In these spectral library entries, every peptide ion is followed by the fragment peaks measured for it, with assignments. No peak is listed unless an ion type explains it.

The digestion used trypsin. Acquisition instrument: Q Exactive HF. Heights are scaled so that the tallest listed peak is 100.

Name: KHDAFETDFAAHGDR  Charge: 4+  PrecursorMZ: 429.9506
120.081 | 100 immonium F
159.077 | 4 int DA-CO
175.119 | 24 y1
187.072 | 5 int DA
189.087 | 4 int TD-CO
191.119 | 5 int AF-CO
209.104 | 4 int AH
217.083 | 8 int TD
219.114 | 7 int AF
235.108 | 11 int DF-CO
242.618 | 18 y4^2
249.134 | 5 b2-NH3
253.094 | 3 int HD
263.105 | 7 int DF
266.162 | 6 b2
278.137 | 13 y5^2
313.654 | 10 y6^2
324.131 | 4 int HDA
334.141 | 5 int DAF
347.168 | 20 y3
381.189 | 6 b3
387.189 | 17 y7^2
434.217 | 2 b4-H2O
435.197 | 4 b4-NH3
444.701 | 8 y8^2
452.228 | 5 b4
484.227 | 23 y4
486.225 | 3 y9-H2O^2
495.226 | 7 y9^2
550.746 | 4 y10-H2O^2
555.265 | 25 y5
599.297 | 6 b5
626.302 | 22 y6
773.374 | 7 y7
888.401 | 3 y8
Assignment confidence: 0.99

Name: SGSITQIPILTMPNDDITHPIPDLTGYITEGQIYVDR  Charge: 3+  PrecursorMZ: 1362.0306
290.148 | 7 y2
299.172 | 11 int GQI
327.167 | 19 b4-H2O
343.198 | 16 int ITQ
345.176 | 11 b4
425.276 | 6 int PILT
428.216 | 14 b5-H2O
440.254 | 6 int TQIP
446.227 | 13 b5
546.291 | 7 a6
556.271 | 38 b6-H2O
574.284 | 35 b6
659.375 | 11 a7
669.354 | 29 b7-H2O
687.369 | 40 b7
850.443 | 22 y7
979.481 | 7 y8
1080.531 | 11 y9
1094.055 | 6 y19^2
1193.609 | 6 y10
1413.701 | 13 y12
1421.712 | 32 y25^2
1514.760 | 9 y13
1537.744 | 17 y27^2
1594.305 | 8 y28^2
1627.837 | 27 y14
1690.847 | 28 y30-NH3^2
1699.352 | 100 y30^2
1839.908 | 47 y16
2050.064 | 55 y18
2187.101 | 11 y19
2842.360 | 10 y25
Assignment confidence: 0.99